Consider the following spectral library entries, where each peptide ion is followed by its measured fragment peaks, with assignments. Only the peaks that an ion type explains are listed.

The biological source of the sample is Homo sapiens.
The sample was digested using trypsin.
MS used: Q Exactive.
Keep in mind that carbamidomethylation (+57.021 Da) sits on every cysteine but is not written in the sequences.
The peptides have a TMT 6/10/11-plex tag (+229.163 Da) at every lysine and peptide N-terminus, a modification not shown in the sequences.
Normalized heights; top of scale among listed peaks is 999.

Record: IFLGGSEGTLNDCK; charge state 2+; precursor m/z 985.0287
230.170 999 cleaved tag
261.161 18 FL internal
315.259 261 a1
343.254 354 b1
376.276 118 y1
462.329 52 a2
490.323 233 b2
536.307 197 y2
575.411 20 a3
603.407 83 b3
651.334 40 y3
660.429 56 b4
717.450 42 b5
765.379 97 y4
776.493 29 a6
804.479 28 b6
878.469 33 y5
905.534 30 a7
933.520 31 b7
979.510 23 y6
990.546 39 b8
1036.540 31 y7
1091.592 35 b9
Match probability: 0.99

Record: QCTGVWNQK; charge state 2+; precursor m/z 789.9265
230.170 999 cleaved tag
319.106 36 CTG internal
330.234 207 a1
358.229 235 b1
376.276 260 y1
418.175 30 CTGV internal
487.308 39 y2-NH3
490.266 90 a2
504.335 159 y2
518.260 148 b2
591.314 50 a3
601.351 39 y3-NH3
618.378 171 y3
619.307 79 b3
648.334 49 a4
676.330 337 b4
747.403 244 a5
775.398 268 b5
781.416 44 precursor-NH3++
787.431 39 y4-NH3
804.457 231 y4
933.482 63 a6
960.549 72 y6
961.478 106 b6
1047.520 27 a7
1061.595 65 y7
1075.522 125 b7
1203.583 48 b8
1221.623 79 y8
Match probability: 0.99

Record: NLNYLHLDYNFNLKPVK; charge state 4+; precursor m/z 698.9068
110.071 878 imm(H)
120.081 240 imm(F)
136.076 222 imm(Y)
223.155 110 LH-CO internal
230.170 999 cleaved tag
251.150 87 LH internal
376.275 425 y1
435.293 82 y7+++
571.339 396 b3
572.396 318 y3
606.833 110 b8++
706.408 195 a4
709.449 83 y8++
734.402 386 b4
847.488 352 b5
929.655 66 y4
Match probability: 0.98

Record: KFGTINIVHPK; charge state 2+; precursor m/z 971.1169
230.170 418 cleaved tag
235.118 24 HP internal
376.277 180 y1
473.328 999 y2
559.434 40 a1
587.429 138 b1
610.386 39 y3
616.890 28 b7++
734.499 29 b2
1119.693 201 b6
1120.696 220 b6 iso1
1232.780 91 b7
1331.849 91 b8
Match probability: 0.99

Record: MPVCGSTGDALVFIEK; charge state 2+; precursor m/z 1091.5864
197.128 33 PV internal
230.170 999 cleaved tag
305.091 25 CGS internal
333.216 263 a1
357.159 69 PVC internal
361.211 366 b1
376.276 238 y1
458.265 60 b2
505.320 163 y2
529.337 68 a3
557.333 98 b3
618.403 91 y3
689.368 42 a4
717.363 61 b4
765.473 229 y4
774.386 36 b5
861.418 60 b6
864.542 78 y5
977.621 33 y6
1048.663 49 y7
1134.517 152 b9
1205.556 126 b10
1318.637 49 b11
1417.704 24 b12
Match probability: 0.99

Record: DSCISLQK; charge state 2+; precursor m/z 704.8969
230.170 999 cleaved tag
344.214 52 y4-NH3++
345.198 410 b1
376.276 426 y1
404.236 95 a2
432.230 133 b2
487.311 42 y2-NH3
504.336 214 y2
564.265 172 a3
592.259 389 b3
617.421 118 y3
695.892 44 precursor-H2O++
696.386 95 precursor-NH3++
774.365 96 b5-H2O
792.374 345 b5
817.530 46 y5
877.469 48 a6
887.446 85 b6-H2O
905.459 50 b6
1033.517 148 b7
1064.601 111 y7
Match probability: 0.99